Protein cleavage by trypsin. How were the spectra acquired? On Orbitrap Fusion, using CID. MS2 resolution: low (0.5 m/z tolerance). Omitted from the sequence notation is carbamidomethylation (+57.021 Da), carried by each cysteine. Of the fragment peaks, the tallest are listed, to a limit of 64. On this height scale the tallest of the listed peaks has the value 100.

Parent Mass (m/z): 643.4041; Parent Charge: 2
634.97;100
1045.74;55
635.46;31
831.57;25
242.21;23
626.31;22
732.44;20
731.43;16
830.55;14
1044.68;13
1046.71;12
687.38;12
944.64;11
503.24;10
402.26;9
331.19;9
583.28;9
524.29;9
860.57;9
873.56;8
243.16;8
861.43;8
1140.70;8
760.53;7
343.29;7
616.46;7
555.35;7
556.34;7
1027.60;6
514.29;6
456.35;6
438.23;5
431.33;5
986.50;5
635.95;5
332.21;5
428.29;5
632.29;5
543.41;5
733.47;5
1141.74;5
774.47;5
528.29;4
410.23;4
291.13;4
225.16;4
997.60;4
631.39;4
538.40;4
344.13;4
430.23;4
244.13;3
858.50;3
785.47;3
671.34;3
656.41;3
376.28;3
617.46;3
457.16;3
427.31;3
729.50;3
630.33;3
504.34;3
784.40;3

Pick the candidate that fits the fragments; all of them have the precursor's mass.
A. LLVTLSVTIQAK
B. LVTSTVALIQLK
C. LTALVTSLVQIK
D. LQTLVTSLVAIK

Answer: D
The counts of b and y ions that match are 2 for A, 3 for B, 2 for C and 12 for D.

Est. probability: 99%
Labelled peaks: 225.16 b2-NH3+, 242.21 b2+ or y2-H2O+, 331.19 y3+, 343.29 b3+, 428.29 a4+, 430.23 y4+, 438.23 b4-H2O+, 456.35 b4+, 538.40 b5-NH3+, 543.41 y5+, 555.35 b5+, 630.33 y6+, 656.41 b6+, 731.43 y7+, 830.55 y8+, 1027.60 y10-NH3+, 1044.68 y10+